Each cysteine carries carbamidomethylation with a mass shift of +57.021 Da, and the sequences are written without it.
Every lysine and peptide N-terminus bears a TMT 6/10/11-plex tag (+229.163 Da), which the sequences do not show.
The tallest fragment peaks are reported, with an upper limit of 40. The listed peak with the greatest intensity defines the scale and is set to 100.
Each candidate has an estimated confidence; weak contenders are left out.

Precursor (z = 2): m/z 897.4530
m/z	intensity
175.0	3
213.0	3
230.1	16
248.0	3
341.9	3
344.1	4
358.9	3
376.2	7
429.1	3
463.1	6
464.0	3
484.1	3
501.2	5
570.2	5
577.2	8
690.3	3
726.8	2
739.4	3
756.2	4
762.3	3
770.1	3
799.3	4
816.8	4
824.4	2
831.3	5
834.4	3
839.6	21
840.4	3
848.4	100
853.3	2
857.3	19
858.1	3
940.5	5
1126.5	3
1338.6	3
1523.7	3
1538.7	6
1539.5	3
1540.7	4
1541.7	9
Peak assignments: y1 at 376.2; y2 at 463.1; y3 at 577.2; y4 at 690.3; y5 at 853.3; y6 at 940.5; y7 at 1126.5; b2 at 501.2; b2-NH3 at 484.1; b3-H3PO4 at 570.2; b4-H3PO4 at 756.2; precursor-H3PO4++ at 848.4
Ranking:
* RDS(+79.97)WSYINSK 98%
PTMs: phosphorylation on S3
Precursor error: -0.0 ppm
Explained intensity: 51%
Protein: Integrin alpha-4 (ITGA4, P13612)
Protein's organism: Homo sapiens

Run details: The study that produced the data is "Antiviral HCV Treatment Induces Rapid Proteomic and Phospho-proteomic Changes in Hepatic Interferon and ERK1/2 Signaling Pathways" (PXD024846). Origin (species): Homo sapiens. Sample conditions: material: liver biopsy; clinical group: chronic hepatitis C virus infection; treatment: before and after direct-acting antiviral therapy mixed in TMT plex. Acquisition instrument: Orbitrap Fusion. Low-resolution MS/MS; allow 0.5 m/z on fragment masses.